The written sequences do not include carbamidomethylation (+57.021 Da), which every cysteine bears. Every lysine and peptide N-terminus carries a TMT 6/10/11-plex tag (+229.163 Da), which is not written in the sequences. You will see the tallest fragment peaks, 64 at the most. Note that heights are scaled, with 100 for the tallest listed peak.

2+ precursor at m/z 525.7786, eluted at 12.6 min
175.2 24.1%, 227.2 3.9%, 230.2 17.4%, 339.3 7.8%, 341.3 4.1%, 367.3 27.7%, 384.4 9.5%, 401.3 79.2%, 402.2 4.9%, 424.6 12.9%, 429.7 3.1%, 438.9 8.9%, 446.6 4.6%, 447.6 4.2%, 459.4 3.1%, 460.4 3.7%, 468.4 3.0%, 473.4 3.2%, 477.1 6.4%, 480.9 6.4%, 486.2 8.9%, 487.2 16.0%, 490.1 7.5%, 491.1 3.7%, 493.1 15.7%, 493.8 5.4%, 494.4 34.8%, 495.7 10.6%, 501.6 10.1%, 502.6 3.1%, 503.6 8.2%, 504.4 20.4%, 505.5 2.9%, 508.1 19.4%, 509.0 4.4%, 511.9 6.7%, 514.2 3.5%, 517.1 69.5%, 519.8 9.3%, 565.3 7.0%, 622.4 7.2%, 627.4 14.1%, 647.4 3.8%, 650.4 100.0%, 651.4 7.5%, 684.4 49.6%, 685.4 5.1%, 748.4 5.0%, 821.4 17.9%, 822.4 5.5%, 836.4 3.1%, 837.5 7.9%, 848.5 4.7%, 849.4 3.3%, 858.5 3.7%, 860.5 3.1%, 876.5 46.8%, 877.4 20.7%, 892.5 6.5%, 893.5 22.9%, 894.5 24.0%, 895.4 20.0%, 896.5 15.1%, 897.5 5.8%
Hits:
  HGPEPER [80%]
Fragment ions: 175.2 y(1), 339.3 a(1), 367.3 b(1), 401.3 y(3), 402.2 y(3) iso1, 438.9 b(6)²⁺, 517.1 precursor-H2O²⁺, 622.4 a(4), 627.4 y(5), 650.4 b(4), 651.4 b(4) iso1, 684.4 y(6), 685.4 y(6) iso1, 848.5 a(6), 858.5 b(6)-H2O, 876.5 b(6), 877.4 b(6) iso1

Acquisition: The material is from Homo sapiens. Cleavage enzyme: trypsin. The measurements used Orbitrap Fusion Lumos as the mass spectrometer and CID for fragmentation. Fragment masses are of low resolution, good to about 0.5 m/z.